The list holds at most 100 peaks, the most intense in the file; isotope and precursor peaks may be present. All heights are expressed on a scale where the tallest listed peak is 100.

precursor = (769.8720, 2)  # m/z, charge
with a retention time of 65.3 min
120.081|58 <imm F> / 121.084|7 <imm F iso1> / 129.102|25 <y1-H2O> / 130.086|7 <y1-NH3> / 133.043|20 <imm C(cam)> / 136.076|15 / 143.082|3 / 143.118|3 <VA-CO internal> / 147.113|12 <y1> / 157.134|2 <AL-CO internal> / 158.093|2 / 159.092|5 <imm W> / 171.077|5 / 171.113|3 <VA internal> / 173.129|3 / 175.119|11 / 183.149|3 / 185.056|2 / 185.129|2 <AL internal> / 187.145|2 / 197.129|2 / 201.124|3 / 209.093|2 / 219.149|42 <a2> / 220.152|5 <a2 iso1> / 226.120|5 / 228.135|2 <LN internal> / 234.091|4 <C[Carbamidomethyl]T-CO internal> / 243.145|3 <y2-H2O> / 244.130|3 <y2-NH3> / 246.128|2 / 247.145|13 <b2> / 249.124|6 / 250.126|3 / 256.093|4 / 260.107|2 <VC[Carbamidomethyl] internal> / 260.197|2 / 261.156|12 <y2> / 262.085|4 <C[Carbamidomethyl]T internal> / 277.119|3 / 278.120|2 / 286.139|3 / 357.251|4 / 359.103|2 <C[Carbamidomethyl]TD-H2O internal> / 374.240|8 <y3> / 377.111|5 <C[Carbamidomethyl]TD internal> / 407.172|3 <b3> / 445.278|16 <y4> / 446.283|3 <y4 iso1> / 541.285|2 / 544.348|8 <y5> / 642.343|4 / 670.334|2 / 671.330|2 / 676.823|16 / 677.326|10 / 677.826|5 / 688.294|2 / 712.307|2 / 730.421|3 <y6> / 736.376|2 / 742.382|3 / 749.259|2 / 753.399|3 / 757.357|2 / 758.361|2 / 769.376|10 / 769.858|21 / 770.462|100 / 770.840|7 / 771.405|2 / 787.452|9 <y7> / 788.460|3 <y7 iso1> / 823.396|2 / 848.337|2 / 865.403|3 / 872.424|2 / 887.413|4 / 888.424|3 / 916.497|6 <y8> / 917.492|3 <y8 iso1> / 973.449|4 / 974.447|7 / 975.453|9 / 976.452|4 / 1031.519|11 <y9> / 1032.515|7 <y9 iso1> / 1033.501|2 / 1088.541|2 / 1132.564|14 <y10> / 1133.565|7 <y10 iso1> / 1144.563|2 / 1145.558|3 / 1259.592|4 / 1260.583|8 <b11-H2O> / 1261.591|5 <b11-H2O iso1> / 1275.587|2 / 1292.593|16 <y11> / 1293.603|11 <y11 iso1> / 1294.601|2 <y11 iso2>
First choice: FVC[Carbamidomethyl]TDEGWVALNK [very strong, 99%]
Modified residues: carbamidomethylation on C3
Calculated mass: 1537.7235 Da
Mass error: +3.9 ppm
Backbone bonds with an ion: 11 of 12
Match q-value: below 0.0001
Species: Dicentrarchus labrax
Precursor neutral mass: 1537.729 Da

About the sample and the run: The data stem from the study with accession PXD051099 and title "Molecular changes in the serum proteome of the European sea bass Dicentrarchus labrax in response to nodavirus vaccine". Sampled organism(s): Dicentrarchus labrax. The sample: material: blood serum. Proteins were cut into peptides with trypsin. The peptides were measured on Orbitrap Exploris 480.